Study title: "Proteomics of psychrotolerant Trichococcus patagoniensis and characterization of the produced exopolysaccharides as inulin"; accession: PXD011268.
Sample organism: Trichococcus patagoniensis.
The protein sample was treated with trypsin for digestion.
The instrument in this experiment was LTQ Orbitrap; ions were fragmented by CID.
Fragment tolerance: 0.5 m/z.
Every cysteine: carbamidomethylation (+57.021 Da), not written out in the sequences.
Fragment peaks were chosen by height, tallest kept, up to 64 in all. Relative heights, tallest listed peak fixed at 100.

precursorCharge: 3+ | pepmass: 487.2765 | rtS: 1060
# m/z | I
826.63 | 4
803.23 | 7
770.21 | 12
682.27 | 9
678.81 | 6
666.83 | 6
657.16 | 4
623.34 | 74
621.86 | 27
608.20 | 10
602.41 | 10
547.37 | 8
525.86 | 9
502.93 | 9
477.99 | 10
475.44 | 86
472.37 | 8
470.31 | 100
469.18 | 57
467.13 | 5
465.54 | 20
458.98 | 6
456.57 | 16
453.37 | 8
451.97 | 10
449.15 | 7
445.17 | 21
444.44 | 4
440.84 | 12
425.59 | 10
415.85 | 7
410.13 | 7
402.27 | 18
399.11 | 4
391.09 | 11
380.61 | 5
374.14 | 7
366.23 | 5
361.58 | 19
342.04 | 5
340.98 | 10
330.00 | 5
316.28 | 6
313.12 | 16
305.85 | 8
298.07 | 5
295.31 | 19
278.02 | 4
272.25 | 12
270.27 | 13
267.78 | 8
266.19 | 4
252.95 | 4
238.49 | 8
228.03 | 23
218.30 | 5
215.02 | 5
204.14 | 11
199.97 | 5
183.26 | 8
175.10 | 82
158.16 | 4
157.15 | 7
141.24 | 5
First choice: LTSGQGIGDKSVIGK - very high
Mods: none
Chemical formula: C62H110N18O22
Error: +2.4 ppm
Bonds covered: 4 of 14
Source protein: Pyruvate kinase (C8U37_10753, A0A2T5ILI6)
Organism: Trichococcus patagoniensis
Precursor neutral mass: 1458.808 Da
Stretches of unproven order: L1-T2, S3-G6, G8-I13, G14-K15
Explained peaks:
204.14 → y2
402.27 → y8^2+
458.98 → y9^2+
623.34 → y13^2+
215.02 → b2
469.18 → b5-H2O
470.31 → b10-H2O^2+ or b5-NH3